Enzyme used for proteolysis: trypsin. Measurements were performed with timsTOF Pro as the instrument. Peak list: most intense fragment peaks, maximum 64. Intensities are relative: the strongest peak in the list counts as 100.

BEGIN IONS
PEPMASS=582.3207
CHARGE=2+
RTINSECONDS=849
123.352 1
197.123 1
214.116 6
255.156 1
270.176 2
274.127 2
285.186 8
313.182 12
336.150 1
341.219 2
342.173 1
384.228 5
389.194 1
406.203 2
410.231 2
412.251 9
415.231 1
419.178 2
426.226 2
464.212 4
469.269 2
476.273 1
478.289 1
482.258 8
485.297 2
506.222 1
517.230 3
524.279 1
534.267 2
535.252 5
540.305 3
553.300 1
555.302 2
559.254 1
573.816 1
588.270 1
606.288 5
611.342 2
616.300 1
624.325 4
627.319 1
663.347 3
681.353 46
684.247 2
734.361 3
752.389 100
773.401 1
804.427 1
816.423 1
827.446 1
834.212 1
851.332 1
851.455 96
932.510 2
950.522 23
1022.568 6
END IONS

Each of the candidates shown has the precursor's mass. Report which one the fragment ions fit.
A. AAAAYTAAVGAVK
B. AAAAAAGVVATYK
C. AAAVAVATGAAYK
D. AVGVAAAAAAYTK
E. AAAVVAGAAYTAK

The peptide is AAAVVAGAAYTAK (E).

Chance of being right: 0.99
Marked peaks:
482.258 y4
553.300 y5 +A
624.325 y6 +A
681.353 y7 +G
752.389 y8 +A
851.455 y9 +V
426.226 y9++
950.522 y10 +V
214.116 b3 +AAA
313.182 b4 +V
412.251 b5 +V
540.305 b7 +AG
611.342 b8 +A
663.347 y7-H2O
932.510 y10-H2O
827.446 b10-H2O
573.816 precursor-NH3++
270.176 internal AVV
336.150 internal AYT